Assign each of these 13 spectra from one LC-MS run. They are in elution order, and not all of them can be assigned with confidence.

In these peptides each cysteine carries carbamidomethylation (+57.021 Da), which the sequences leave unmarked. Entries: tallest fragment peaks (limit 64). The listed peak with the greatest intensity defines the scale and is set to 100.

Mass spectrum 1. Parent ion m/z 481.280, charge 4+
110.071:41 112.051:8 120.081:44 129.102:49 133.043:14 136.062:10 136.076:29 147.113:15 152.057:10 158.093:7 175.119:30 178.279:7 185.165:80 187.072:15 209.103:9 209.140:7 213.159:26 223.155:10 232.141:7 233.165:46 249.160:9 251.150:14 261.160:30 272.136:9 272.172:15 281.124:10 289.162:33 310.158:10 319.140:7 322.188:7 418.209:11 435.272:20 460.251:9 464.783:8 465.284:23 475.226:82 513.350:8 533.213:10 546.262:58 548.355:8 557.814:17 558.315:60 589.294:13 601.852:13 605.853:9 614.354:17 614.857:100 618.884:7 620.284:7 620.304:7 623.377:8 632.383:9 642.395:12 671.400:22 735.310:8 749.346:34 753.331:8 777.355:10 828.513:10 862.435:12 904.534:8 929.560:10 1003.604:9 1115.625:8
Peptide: FLVNKKPHVVTIAGENR
Probability correct: 90%
Identified fragments:
imm H 110.071
imm F 120.081
y1-NH3 158.093
y1 175.119
a2 233.165
b2 261.160
y2-NH3 272.136
y2 289.162
y3 418.209
y4 475.226
y5 546.262
b11-H2O^2+ 623.377
b11^2+ 632.383

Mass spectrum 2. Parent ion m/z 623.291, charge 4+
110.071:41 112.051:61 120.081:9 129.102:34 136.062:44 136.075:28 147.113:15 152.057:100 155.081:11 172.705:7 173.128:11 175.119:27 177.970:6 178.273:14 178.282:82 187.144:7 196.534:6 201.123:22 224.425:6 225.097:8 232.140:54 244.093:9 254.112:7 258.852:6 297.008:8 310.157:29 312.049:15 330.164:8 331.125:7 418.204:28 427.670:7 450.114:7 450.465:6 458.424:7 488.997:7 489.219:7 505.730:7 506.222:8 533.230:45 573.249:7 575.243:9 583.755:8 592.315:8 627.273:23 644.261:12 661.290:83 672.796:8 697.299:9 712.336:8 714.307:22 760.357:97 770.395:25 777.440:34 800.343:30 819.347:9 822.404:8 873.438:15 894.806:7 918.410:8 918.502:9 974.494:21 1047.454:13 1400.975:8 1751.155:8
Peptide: HSKDLEGDGASSSSSATIVQDADGR
Probability correct: 90%
Identified fragments:
imm H 110.071
y1 175.119
b2 225.097
y2 232.140
int. QD 244.093
int. DGAS 331.125
y4 418.204
b10^2+ 505.730
b16^3+ 506.222
y5 533.230
b12-H2O^2+ 583.755
b13-H2O^2+ 627.273
y6-NH3 644.261
y6 661.290
b15-H2O^2+ 714.307
y7 760.357
b17-H2O^2+ 800.343
y8 873.438
y9 974.494

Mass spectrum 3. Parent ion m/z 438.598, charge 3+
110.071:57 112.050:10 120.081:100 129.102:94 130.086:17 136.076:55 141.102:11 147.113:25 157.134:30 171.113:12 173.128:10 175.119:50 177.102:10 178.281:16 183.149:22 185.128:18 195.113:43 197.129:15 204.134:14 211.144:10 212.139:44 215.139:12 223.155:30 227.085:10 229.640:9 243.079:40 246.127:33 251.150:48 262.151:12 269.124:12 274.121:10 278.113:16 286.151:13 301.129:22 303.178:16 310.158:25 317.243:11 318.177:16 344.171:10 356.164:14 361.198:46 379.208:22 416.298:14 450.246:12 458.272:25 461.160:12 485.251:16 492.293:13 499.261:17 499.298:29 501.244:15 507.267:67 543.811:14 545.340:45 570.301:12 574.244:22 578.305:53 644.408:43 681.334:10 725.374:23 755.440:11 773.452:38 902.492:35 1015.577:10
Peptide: KVALEEVERLK
Probability correct: 99%
Identified fragments:
y1-H2O 129.102
y1-NH3 130.086
b3-H2O^2+ 141.102
y1 147.113
b2-NH3 211.144
y3 416.298
y9^2+ 543.811
y4 545.340
y5 644.408
y6-H2O 755.440
y6 773.452
y7 902.492
y8 1015.577

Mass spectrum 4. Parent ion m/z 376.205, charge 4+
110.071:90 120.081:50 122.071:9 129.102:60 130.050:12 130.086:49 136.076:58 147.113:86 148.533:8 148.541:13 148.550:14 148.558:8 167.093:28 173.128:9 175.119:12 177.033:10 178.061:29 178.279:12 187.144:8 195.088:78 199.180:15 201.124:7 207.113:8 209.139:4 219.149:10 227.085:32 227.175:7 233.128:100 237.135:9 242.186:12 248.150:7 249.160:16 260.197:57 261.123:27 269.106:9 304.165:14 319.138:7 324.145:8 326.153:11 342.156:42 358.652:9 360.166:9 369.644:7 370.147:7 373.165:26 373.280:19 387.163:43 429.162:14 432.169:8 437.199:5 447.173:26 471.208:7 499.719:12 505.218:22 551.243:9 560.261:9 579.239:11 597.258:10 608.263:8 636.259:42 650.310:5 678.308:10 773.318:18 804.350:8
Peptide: GHFYMHVGSLLLK
Probability correct: 99%
Identified fragments:
imm H 110.071
imm F 120.081
y1-H2O 129.102
y1-NH3 130.086
imm Y 136.076
y1 147.113
a2 167.093
int. SL-CO 173.128
y3^2+ 187.144
b2 195.088
int. LL-CO 199.180
int. SL 201.124
int. HV-CO 209.139
int. LL 227.175
int. HV 237.135
y2-H2O 242.186
y2 260.197
int. MH 269.106
b3-H2O 324.145
b3 342.156
y3 373.280
b6^2+ 387.163
int. YMH 432.169
b9-H2O^2+ 499.719
b4 505.218
int. HFYM 579.239
a5 608.263
b5 636.259
b6 773.318

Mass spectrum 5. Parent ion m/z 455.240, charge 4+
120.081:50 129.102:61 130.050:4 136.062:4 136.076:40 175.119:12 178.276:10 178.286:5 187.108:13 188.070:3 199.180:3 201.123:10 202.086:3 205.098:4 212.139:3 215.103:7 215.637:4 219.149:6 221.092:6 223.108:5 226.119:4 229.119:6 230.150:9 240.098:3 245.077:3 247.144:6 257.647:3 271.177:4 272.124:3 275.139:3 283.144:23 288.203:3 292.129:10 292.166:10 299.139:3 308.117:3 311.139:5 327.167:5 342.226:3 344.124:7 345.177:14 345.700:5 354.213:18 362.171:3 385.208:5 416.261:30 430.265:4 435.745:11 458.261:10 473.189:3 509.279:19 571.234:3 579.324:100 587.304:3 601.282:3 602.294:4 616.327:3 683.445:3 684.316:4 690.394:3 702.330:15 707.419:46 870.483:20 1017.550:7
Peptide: TKDIEDVFYKYGAIR
Probability correct: 99%
Identified fragments:
imm F 120.081
imm Y 136.076
y1 175.119
int. DV-CO 187.108
int. DI-CO 201.123
b2-H2O 212.139
int. DV 215.103
int. VF-CO 219.149
int. YG 221.092
int. DI 229.119
b2 230.150
int. ED 245.077
int. VF 247.144
y2-NH3 271.177
int. FY-CO 283.144
y2 288.203
int. YGA 292.129
int. YK 292.166
int. FY 311.139
b3-H2O 327.167
b3 345.177
y6-NH3^2+ 345.700
y6^2+ 354.213
int. DVF 362.171
y4 416.261
a4 430.265
y7^2+ 435.745
b4 458.261
int. DIED 473.189
y8^2+ 509.279
y5 579.324
b5 587.304
int. FYKY 602.294
y10^2+ 616.327
b6-H2O 684.316
y6-NH3 690.394
b6 702.330
y6 707.419
y7 870.483
y8 1017.550

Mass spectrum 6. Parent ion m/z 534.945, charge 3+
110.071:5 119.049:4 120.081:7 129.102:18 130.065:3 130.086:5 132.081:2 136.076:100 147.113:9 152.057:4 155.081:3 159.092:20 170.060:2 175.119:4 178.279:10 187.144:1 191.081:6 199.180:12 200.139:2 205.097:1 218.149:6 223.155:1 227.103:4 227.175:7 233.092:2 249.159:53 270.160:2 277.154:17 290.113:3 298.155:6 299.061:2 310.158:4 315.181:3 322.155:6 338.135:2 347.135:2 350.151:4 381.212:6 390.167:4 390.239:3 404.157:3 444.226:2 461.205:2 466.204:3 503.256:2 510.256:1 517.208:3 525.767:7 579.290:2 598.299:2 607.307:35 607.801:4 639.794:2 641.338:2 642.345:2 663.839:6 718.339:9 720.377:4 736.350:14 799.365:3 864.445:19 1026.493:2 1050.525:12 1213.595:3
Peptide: YLLYWKEPEYAK
Probability correct: 99%
Identified fragments:
y1-H2O 129.102
y1-NH3 130.086
imm Y 136.076
y1 147.113
imm W 159.092
int. LL-CO 199.180
y2-H2O 200.139
y2 218.149
int. EP 227.103
int. LL 227.175
a2 249.159
b2 277.154
int. WK 315.181
int. YW-CO 322.155
int. YW 350.151
y3 381.212
int. PEY 390.167
b3 390.239
int. WKE 444.226
int. PEYA 461.205
y4 510.256
y8^2+ 525.767
y5 607.307
y10^2+ 663.839
y6-H2O 718.339
y11^2+ 720.377
y6 736.350
y7 864.445
y8 1050.525
y9 1213.595

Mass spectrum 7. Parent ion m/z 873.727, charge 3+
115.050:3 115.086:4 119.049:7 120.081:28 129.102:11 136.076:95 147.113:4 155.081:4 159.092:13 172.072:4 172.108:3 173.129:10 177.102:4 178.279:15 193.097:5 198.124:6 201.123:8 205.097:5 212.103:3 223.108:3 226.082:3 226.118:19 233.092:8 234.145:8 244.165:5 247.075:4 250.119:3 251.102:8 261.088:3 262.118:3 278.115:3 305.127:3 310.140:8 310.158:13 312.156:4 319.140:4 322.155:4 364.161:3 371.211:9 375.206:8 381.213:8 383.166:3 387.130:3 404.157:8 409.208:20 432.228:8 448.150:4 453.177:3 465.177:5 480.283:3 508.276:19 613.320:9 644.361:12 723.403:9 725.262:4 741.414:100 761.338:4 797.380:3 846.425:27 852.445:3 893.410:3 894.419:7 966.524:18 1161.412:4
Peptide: WYDMEYSGEYSLEPQPPDVVSK
Probability correct: 90%
Identified fragments:
y1-H2O 129.102
imm Y 136.076
y1 147.113
imm W 159.092
int. SL-CO 173.129
int. PQ-CO 198.124
int. SL 201.123
int. YS-CO 223.108
int. PQ 226.118
int. YS-H2O 233.092
y2 234.145
int. DM 247.075
int. YS 251.102
int. ME 261.088
int. PPD 310.140
int. PDV 312.156
a2 322.155
y7^2+ 371.211
int. PPDV 409.208
b3 465.177
int. PPDVV 508.276
y6 644.361
y7-H2O 723.403
b5 725.262
y7 741.414
y8-NH3 852.445
y9 966.524
b9 1161.412

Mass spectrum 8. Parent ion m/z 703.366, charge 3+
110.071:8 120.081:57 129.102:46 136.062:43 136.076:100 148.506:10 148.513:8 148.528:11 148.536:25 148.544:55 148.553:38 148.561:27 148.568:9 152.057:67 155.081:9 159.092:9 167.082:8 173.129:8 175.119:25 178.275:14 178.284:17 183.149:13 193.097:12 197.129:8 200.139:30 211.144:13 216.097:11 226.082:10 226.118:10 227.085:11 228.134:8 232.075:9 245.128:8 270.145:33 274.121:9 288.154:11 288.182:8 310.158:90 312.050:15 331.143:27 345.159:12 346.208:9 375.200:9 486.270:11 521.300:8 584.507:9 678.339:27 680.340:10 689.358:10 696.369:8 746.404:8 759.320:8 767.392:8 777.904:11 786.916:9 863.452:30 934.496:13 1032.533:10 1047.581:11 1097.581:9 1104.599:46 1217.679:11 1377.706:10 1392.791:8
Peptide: SSIVCAICLGLAGKPAFMGR
Probability correct: 90%
Identified fragments:
imm F 120.081
y1 175.119
b3-H2O 270.145
b3 288.154
int. VCA 331.143
int. CAI 345.159
y6 678.339
y13^2+ 689.358
y8 863.452
y9 934.496
y10 1047.581
y11 1104.599
y12 1217.679
y13 1377.706

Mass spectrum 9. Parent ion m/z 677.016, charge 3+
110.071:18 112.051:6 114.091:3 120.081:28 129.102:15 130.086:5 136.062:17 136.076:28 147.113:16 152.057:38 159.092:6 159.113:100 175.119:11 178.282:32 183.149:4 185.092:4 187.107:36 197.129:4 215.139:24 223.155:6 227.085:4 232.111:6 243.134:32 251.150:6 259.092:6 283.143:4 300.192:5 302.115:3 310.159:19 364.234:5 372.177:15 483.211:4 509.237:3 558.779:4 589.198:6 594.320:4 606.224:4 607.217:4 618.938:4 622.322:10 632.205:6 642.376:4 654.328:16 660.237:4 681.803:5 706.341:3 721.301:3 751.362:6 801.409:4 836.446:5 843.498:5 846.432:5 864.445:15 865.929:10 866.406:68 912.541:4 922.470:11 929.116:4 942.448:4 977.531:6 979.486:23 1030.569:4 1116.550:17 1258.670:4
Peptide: SVIELEELHLPDSCFLK
Probability correct: 90%
Identified fragments:
imm H 110.071
imm F 120.081
y1-H2O 129.102
y1-NH3 130.086
y1 147.113
a2 159.113
b2 187.107
int. IE-CO 215.139
int. LH-CO 223.155
int. IE 243.134
int. LH 251.150
int. EE 259.092
b3 300.192
int. LHL 364.234
int. ELE 372.177
int. EELH 509.237
y9^2+ 558.779
int. PDSCF 607.217
y5 654.328
y7 866.406
y8 979.486
y9 1116.550

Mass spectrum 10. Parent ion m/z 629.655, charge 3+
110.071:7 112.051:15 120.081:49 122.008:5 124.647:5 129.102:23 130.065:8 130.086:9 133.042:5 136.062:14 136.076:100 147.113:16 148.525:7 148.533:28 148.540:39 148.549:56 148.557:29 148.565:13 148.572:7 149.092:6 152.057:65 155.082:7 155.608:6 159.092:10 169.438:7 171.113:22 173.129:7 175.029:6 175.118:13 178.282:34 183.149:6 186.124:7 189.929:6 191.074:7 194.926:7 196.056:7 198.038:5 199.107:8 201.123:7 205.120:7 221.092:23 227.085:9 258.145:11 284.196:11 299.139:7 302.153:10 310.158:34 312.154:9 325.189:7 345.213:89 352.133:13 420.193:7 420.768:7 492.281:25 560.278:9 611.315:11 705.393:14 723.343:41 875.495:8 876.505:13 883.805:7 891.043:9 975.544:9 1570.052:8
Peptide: YGMLFAGGTNGLNVFPTK
Probability correct: 90%
Identified fragments:
imm F 120.081
y1-H2O 129.102
y1-NH3 130.086
imm Y 136.076
y1 147.113
b2 221.092
int. GML 302.153
y3 345.213
b3 352.133
y4 492.281
y6 705.393
y8 875.495

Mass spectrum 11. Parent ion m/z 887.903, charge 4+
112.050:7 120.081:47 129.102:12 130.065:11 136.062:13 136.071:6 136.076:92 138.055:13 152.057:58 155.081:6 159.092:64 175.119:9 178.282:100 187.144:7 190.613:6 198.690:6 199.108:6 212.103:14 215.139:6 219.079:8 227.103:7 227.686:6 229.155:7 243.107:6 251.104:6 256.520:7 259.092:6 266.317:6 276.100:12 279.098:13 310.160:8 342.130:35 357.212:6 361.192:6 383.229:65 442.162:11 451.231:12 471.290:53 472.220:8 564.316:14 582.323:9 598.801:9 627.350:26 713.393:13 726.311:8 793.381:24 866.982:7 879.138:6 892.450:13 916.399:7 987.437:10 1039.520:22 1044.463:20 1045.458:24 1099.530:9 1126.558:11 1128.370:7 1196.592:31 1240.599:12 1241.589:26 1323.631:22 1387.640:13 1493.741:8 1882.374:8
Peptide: KVQADDGSDAGWEEYYDYIFPEDAANQPNLK
Probability correct: 60%
Identified fragments:
imm F 120.081
y1-H2O 129.102
imm Y 136.076
imm W 159.092
int. PED 342.130
y3-NH3 357.212
int. YYD 442.162
y4 471.290
y5-NH3 582.323
y11^2+ 598.801
y6 713.393
b9 916.399
b10 987.437
b11 1044.463
b11 isotope 1045.458
y10 1099.530
y11 1196.592

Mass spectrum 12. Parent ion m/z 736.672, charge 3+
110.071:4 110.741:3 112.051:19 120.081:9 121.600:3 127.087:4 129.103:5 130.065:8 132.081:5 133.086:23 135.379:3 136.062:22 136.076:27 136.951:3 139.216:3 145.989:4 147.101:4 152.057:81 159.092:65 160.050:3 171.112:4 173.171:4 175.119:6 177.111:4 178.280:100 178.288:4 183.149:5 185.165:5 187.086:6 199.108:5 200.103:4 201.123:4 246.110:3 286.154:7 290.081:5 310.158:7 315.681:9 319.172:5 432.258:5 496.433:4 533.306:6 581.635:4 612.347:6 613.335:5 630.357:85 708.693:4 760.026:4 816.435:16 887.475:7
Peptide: VWEAQMWTCEAWPTLSGR
Probability correct: 90%
Identified fragments:
imm W 159.092
y1 175.119
b2 286.154
y6^2+ 315.681
y3 319.172
y4 432.258
y5 533.306
y6-H2O 612.347
y6-NH3 613.335
y6 630.357
y7 816.435
y8 887.475

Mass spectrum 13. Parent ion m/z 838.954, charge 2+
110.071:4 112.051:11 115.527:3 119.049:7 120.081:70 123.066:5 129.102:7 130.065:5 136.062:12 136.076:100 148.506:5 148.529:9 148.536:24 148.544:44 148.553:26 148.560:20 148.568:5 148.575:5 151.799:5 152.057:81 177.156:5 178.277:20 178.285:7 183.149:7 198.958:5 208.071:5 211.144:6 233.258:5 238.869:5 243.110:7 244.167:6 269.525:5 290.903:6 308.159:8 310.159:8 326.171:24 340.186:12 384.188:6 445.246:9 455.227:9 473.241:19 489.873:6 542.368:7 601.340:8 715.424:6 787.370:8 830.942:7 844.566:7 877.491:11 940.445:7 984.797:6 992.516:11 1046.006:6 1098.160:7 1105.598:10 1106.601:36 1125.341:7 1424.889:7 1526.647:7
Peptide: [Gln->pyro-Glu]-QLTFVLDYINRSPK
Probability correct: 99%
Identified fragments:
imm F 120.081
y1-H2O 129.102
imm Y 136.076
y2 244.167
b3-H2O 308.159
b3 326.171
a4 445.246
b4-H2O 455.227
b4 473.241
y5 601.340
y7 877.491
y8 992.516
y9 1105.598

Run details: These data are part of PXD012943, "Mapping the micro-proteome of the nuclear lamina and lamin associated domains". The specimen is from Mus musculus. Proximity labelling (BioID with BioSITe peptide enrichment) in mouse fibroblasts maps proteins at the nuclear lamina and lamin-associated domains (LADs). Cells expressing BirA-m6A-tracer with DD-Dam-LMNB1 were grown with or without shield-1 ligand, and compared with LAP2β-BioID and BirA-m6A-tracer-only controls. Nuclei isolated, lysed in urea, trypsin digested, biotinylated peptides enriched with anti-biotin antibody (BioSITe), C18 desalted; nanoLC-MS/MS on Orbitrap Fusion Lumos, 95 min gradient, HCD. Protease used: trypsin. Tandem mass spectra were obtained by HCD.